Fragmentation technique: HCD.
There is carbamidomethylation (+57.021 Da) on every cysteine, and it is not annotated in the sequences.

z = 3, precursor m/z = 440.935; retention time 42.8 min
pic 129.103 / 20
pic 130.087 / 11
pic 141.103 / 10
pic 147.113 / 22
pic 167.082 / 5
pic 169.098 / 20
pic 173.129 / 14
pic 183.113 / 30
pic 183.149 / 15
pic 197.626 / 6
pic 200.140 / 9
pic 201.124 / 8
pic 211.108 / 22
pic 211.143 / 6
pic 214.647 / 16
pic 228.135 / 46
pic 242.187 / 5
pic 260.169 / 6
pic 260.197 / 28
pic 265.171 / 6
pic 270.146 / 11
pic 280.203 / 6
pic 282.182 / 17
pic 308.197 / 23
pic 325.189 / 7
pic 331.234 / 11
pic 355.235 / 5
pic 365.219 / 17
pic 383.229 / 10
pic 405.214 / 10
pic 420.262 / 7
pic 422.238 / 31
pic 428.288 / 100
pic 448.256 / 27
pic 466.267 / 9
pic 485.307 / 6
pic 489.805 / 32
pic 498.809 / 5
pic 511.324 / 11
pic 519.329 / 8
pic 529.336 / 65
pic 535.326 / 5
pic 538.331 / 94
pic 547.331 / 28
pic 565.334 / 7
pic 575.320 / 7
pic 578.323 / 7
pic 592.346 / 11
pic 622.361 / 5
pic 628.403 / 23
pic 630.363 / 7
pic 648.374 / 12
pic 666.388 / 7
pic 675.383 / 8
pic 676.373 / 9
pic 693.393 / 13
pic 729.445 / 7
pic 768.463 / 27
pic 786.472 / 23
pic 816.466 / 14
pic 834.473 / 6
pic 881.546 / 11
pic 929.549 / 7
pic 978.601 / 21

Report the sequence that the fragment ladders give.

For the precursor at m/z 440.935 in charge state 3+, the neutral mass is 1319.783 Da.

y fragments, read from the C-terminus, starting with one water and one proton (19.018):
y1 147.113: +128.095 = K
y2 260.197: +113.084 = L/I
y3 331.234: +71.037 = A
y4 428.288: +97.054 = P
y5 529.336: +101.048 = T
y6 628.403: +99.067 = V
y7 729.445: +101.042 = T
y8 786.472: +57.027 = G
Delta mass, final y ion to intact peptide (MH+): 534.32 = a stretch that the mass alone does not identify

b series, read from the N-terminus, starting from a proton (1.007):
b2 228.135: +227.128 = a gap (could be A + R, or L/I + N, or Q + V, in either order)
b3 325.189: +97.054 = P
b4 422.238: +97.049 = P
b5 535.326: +113.088 = L/I
b6 592.346: +57.020 = G
b7 693.393: +101.047 = T

What the steps support is <gap 227.128>PPLGTVTPALK; they leave the rest open. Leu and Ile weigh the same, so both are written L.

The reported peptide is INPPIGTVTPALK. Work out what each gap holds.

227.128 Da is IN, whose residues add up to 227.127.
Total: 1319.781 Da calculated, 1319.783 Da from the precursor.

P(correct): 0.99
Assigned peaks: 129.10 -> y1-18; 130.09 -> y1-17; 141.10 -> int PA-28; 147.11 -> y1; 169.10 -> int PA; 173.13 -> int TV-28; 183.11 -> int TV-18; 183.15 -> int PI-28; 200.14 -> a2; 201.12 -> int TV; 211.11 -> b2-17; 211.14 -> int PI; 214.65 -> y4^2; 228.14 -> b2; 242.19 -> y2-18; 260.20 -> y2; 265.17 -> y5^2; 270.15 -> int TPA; 282.18 -> int PAL; 308.20 -> int PPI; 325.19 -> b3; 331.23 -> y3; 365.22 -> int PPIG; 383.23 -> int TPAL; 405.21 -> b4-17; 422.24 -> b4; 428.29 -> y4; 466.27 -> int PPIGT; 489.81 -> y10-18^2; 498.81 -> y10^2; 511.32 -> y5-18; 529.34 -> y5; 535.33 -> b5; 538.33 -> y11-18^2; 547.33 -> y11^2; 565.33 -> int PPIGTV; 575.32 -> b6-17; 592.35 -> b6; 628.40 -> y6; 675.38 -> b7-18; 676.37 -> b7-17; 693.39 -> b7; 729.45 -> y7; 768.46 -> y8-18; 786.47 -> y8; 881.55 -> y9-18; 978.60 -> y10-18